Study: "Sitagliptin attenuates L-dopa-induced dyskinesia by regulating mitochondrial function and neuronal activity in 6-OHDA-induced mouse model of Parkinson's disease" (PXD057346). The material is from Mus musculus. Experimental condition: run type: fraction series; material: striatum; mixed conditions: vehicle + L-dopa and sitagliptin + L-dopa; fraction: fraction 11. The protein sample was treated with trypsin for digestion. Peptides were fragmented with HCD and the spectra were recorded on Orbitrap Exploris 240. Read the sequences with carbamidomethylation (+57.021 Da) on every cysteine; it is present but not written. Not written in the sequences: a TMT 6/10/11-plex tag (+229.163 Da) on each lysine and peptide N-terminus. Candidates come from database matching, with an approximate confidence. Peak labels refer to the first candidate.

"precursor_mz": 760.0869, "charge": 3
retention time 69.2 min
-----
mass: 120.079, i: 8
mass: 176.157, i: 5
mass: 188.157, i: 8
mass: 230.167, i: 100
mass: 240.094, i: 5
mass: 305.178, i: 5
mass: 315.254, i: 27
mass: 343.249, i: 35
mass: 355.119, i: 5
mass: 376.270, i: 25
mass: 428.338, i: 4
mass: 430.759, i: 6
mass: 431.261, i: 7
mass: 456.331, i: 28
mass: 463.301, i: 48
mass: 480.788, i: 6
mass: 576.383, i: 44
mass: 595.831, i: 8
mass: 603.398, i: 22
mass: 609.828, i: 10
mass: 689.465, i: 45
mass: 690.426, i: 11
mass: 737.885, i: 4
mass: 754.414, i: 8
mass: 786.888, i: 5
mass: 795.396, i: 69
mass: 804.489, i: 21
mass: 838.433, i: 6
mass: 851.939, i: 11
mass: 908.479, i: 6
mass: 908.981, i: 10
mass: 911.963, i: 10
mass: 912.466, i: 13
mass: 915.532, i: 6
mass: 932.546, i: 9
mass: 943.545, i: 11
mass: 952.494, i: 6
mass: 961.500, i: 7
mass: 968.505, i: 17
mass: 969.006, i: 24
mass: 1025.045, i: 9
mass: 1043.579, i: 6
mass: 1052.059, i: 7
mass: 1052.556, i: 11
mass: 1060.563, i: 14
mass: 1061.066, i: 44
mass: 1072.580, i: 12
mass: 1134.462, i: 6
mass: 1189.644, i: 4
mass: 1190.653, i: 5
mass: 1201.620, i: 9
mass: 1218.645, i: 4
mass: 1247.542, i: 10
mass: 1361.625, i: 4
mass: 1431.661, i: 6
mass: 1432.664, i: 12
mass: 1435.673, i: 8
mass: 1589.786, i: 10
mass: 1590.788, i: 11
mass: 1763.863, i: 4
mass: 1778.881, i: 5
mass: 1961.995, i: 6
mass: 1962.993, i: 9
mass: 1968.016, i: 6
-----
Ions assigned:
ion	m/z
imm. F	120.079
whole tag	230.167
a1	315.254
b1	343.249
y1	376.270
a2	428.338
b2	456.331
y2	463.301
b6++	480.788
y3	576.383
b3	603.398
b8++	609.828
y4	689.465
b4	690.426
b10++	737.885
prec-NH3+++	754.414
b11-NH3++	786.888
b11++	795.396
y5	804.489
y12++	838.433
b12++	851.939
b13++	908.479
b13++ isotope	908.981
y13++	911.963
y13++ isotope	912.466
y6	932.546
b6-NH3	943.545
y14++	968.505
y14++ isotope	969.006
y7-NH3	1043.579
b7-NH3	1072.580
y8	1189.644
a8	1190.653
b8-NH3	1201.620
b8	1218.645
b11	1589.786
b11 isotope	1590.788
Hits:
#1 ILFSNREEQQDILSK	almost certain, 99%
Modified residues: only the fixed ones
Elemental formula: C95[13C]8H170N24[15N]2O31
Mass error: -15.2 ppm
Matched intensity: 75%
Cleavages seen: 13 of 14
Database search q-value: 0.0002
Measured neutral mass: 2277.239 Da
Order not fixed by the main ion series: N5-R6